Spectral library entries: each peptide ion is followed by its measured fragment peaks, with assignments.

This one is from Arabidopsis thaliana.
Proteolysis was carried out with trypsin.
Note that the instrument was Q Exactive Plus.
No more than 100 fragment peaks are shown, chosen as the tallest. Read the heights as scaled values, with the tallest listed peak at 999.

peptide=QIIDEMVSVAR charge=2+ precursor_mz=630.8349
87.100 35
101.071 137 a1
102.055 49 immonium E
104.053 47 immonium M
110.071 136
112.087 18 immonium R-17
116.071 23
120.081 147
129.066 138
129.102 172
130.065 110
130.086 35
136.076 188
141.102 19
143.117 21 int. VA-28
145.061 25
147.113 68
157.134 21
158.092 31 y1-17
159.091 112
169.097 22 int. VS-18
169.134 79
170.060 25
171.113 20 int. VA
173.128 27
175.071 17
175.119 223 y1
183.150 25
185.128 19
185.165 17
186.087 59
187.108 26 int. VS
187.143 20
196.144 476
197.128 304
199.180 37
201.122 71 int. ID-28
211.144 26
214.083 24
214.155 831 a2
215.139 32
217.082 35 int. DE-28
224.139 330 b2-18
225.123 48 b2-17
229.116 175 int. ID
232.092 27
235.144 19
240.135 23 int. SVA-18
242.149 291 b2
245.077 185 int. DE
246.156 86 y2
248.108 21
249.123 31
258.144 28 int. SVA
273.118 18
284.162 20
304.162 24
310.212 42
337.223 93 b3-18
338.208 61 b3-17
340.152 17 int. IDE-18
345.224 55 y3
355.233 35 b3
358.159 82 int. IDE
376.118 31 int. DEM
395.196 21
407.227 29
432.256 340 y4
452.249 88 b4-18
453.234 92 b4-17
496.256 17
531.325 328 y5
560.277 95
564.276 19
581.294 27 b5-18
582.274 74 b5-17
612.823 23
613.345 27
621.828 396 prec-18(2+)
659.343 26
662.364 404 y6
712.332 20 b6-18
773.396 61 y7-18
791.407 433 y7
799.411 32
822.404 17
888.427 50 y8-18
889.417 25
906.433 873 y8
911.451 17
916.418 25
927.469 18
928.457 29
929.450 31
967.427 17
985.485 32
1001.515 20 y9-18
1019.518 999 y9
1029.495 21
1132.597 55 y10
Certainty: 99%

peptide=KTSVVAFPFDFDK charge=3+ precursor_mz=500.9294
110.072 39
120.081 999 immonium F
129.102 230 y1-18
130.065 38
130.086 59 y1-17
131.081 21
133.061 23
136.076 109
143.118 54 int. VA-28
147.112 90 y1
155.117 39
159.077 32
159.091 238
169.133 29
170.059 16
171.112 24 int. VA
175.119 31
185.165 109
187.086 26
191.118 15
197.128 37
201.122 18
204.134 49
213.160 26
216.134 18
217.133 124 int. FP-28
226.118 19
228.134 30
235.107 16 int. FD-28
243.131 21
244.107 16
245.129 59 int. FP
246.156 16
260.196 46
262.140 68 y2
263.102 39 int. FD
270.145 22
272.175 36
301.186 17
304.161 27
317.217 25
319.172 43
341.218 22
345.155 74
357.214 29 int. SVVA
360.154 122 int. PFD
384.681 123 y6(2+)
388.258 17 a4
389.238 18
409.208 97 y3
413.743 34
416.251 66 b4
419.720 59
444.253 21
446.186 19
456.233 42
459.291 17
469.277 17
472.249 47
477.234 15
479.228 36
487.281 18
497.308 23 b5-18
507.220 30 int. FPFD
515.320 72 b5
524.235 108 y4
530.256 15
544.344 171
558.359 46 a6
560.278 47
562.287 22
568.342 41 b6-18
586.355 241 b6
591.289 31
607.322 57
622.253 75 int. PFDFD
631.363 32
635.313 153
640.250 16
642.310 89
644.849 15
645.351 28
657.426 119
658.344 21
671.302 144 y5
694.388 17
705.424 15 a7
730.432 25
733.420 36 b7
741.370 15
768.355 329 y6
838.432 91
843.506 39
896.443 24
900.508 25
915.418 15 y7
916.426 18
953.454 17
958.550 57
959.541 23 b9-18
Certainty: 99%

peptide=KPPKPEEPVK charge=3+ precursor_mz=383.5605
84.045 49 immonium E-18
84.082 999 immonium K-17
85.102 68
86.097 130
88.040 14
97.517 20
98.061 14
101.072 11
101.108 28 a1
102.056 39 immonium E
105.034 62
110.072 92
111.092 13
115.088 22
116.071 18
120.081 21
126.056 26
127.182 11
129.103 510 y1-18
130.066 12
130.087 119 y1-17
136.076 19
138.067 10
147.113 165 y1
161.093 17
165.140 14
169.134 28
173.129 17
175.119 48
197.129 12
198.089 13
199.108 11
199.180 12
201.124 12
209.129 11 b2-17
215.140 14
221.961 21
223.155 11
226.155 127 b2
227.103 15
239.972 611
244.166 11
246.182 11 y2
251.150 14
257.061 14
257.983 241
262.152 15
270.170 15
302.097 12
323.209 51 b3
343.236 55 y3
349.691 31 y6(2+)
356.145 18 int. PEE
374.206 12
380.202 10
388.204 51
394.574 10
399.210 31
408.200 13
437.737 21
443.740 14 b8-17(2+)
454.268 21 y4-18
462.266 47 y8(2+)
472.278 15 y4
501.786 15 b9(2+)
505.295 12
510.255 22
510.792 264 y9(2+)
517.317 14
530.309 12
538.332 18
549.308 14 int. PPKPE
566.275 16
630.395 13
670.353 13
678.347 52 int. PPKPEE
680.361 13 y6-18
692.543 11
698.375 181 y6
775.392 11
777.417 17
826.469 18 y7
846.463 14
866.890 11
874.464 43
923.517 46 y8
Certainty: 99%

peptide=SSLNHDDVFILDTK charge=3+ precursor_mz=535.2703
115.050 23
120.081 999 immonium F
129.066 71
129.102 334 y1-18
130.065 41
130.086 114 y1-17
136.076 180
147.076 193 a2
147.113 176 y1
148.097 22
157.134 28
159.091 41
167.055 43
170.060 48
173.128 43 int. SL-28
175.071 119 b2
175.119 82
185.165 41
189.088 26
197.128 36
199.180 54 int. IL-28
201.124 77 int. SL
204.135 34
207.113 22
213.159 38
217.098 48
227.175 52 int. IL
229.118 48 int. LD
230.150 101 y2-18
233.165 187 int. FI-28
235.107 126
239.096 47
244.093 69
244.166 33
248.135 28
248.160 550 y2
252.108 39 int. NH
253.093 24 int. HD
261.159 104 int. FI
263.103 73
270.145 28 b3-18
273.117 28
276.170 29
299.061 205
312.154 25
331.208 77
342.203 32 int. ILD
359.030 34
363.187 209 y3
365.191 34 int. LNH
368.121 65 int. HDD
385.158 27 b7(2+)
391.159 34
415.036 73
420.697 62
436.179 36
446.235 47
458.261 52 y4-18
476.271 439 y4
476.340 26
482.165 56 int. NHDD
489.271 29 int. FILD
511.260 27 a5
539.257 29 b5
550.795 66
559.319 39
589.355 326 y5
595.248 47
601.807 62 y10(2+)
640.336 47
654.279 39 b6
658.831 23 y11(2+)
662.858 55
677.364 30
682.281 50
694.315 26
696.380 56
715.372 28 y12(2+)
728.883 37
736.425 221 y6
750.403 25
751.291 25
752.289 43 b7-17
758.890 54 y13(2+)
760.361 45
762.296 23
769.312 331 b7
781.346 24
815.320 23
823.368 30
825.423 68
840.389 69 a8
841.390 70 a8+i
850.368 36 b8-18
851.355 50 b8-17
868.379 291 b8
928.421 30
953.515 38
1015.448 120 b9
1065.545 53 y9
Certainty: 99%

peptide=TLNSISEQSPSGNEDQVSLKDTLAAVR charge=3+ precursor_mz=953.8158
202.082 133 int. NS
215.139 347 b2
297.156 117 int. LNS-18
297.951 54
315.166 60 int. LNS
329.180 143 b3
345.224 73 y3
349.942 54
357.548 56
398.204 425 b4-18
416.215 299 b4
416.259 54 y4
484.280 101
493.276 83
501.304 143
511.288 107 b5-18
590.589 64
600.224 132 int. PSGNED
630.392 208 y6
727.356 63 b7-18
745.414 226 y7
746.428 77
858.949 68
873.521 144 y8
936.458 106
950.493 999 y18(2+)
980.506 59
984.996 82 y19-18(2+)
986.612 88 y9
994.008 566 y19(2+)
1049.523 230 y20-17(2+)
1058.039 135 y20(2+)
1073.626 318 y10
1113.547 122 y21-18(2+)
1122.566 93 y21(2+)
1157.573 162 y22-17(2+)
1166.074 572 b22(2+)
1300.755 134 y12
1315.175 69
1323.167 89 y25(2+)
1900.953 81
1986.984 80 y19
2157.016 73
Certainty: 99%

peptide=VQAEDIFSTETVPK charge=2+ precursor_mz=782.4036
110.071 67
117.102 341
120.081 80 immonium F
129.103 282 y1-18
130.065 123
130.086 96 y1-17
136.075 178
147.113 163 y1
148.097 71
159.092 61
169.133 77
175.119 120
183.113 73
186.088 133
187.087 109
187.144 843
194.081 80
200.103 73
200.140 233 a2
201.124 80
211.108 329 b2-17
213.088 58
215.139 381
216.098 190
217.137 57
226.156 97 y2-18
227.102 182
228.099 59
228.134 999 b2
231.097 74
235.145 58
244.093 84
244.166 623 y2
246.124 249
260.197 217
262.117 57
272.171 73
274.119 352
290.114 57
298.142 77
299.172 341 b3
316.114 61 int. AED
327.132 61
329.145 77 int. QAE
343.235 70 y3
344.182 66
345.149 102
359.204 755
427.147 62
428.215 57 b4
444.174 64 int. QAED
446.228 121 y8-17(2+)
454.276 153
459.193 69
474.232 156
500.234 58
518.279 185
525.234 73 b5-18
540.232 64
543.245 99 b5
560.284 83 y10-17(2+)
575.324 111
589.255 75
723.859 58 y13-18(2+)
729.356 168
735.345 76
739.373 73
761.401 170 y7
776.363 59
785.368 68
786.360 67 b7-17
803.378 113
804.374 117
815.353 979
837.889 86
847.432 108
873.444 180
891.448 466 y8-17
908.476 328 y8
910.494 61
976.433 69
978.422 151
992.393 175
1021.549 146 y9
1029.498 175
1068.458 82
1076.529 140
1097.510 85
1105.489 73
1136.583 197 y10
1198.512 89
1205.562 98
1219.526 98
1220.535 107
1265.638 89 y11
1266.630 118
1276.582 85
1290.561 114
1336.665 415 y12
1457.702 145
Certainty: 90%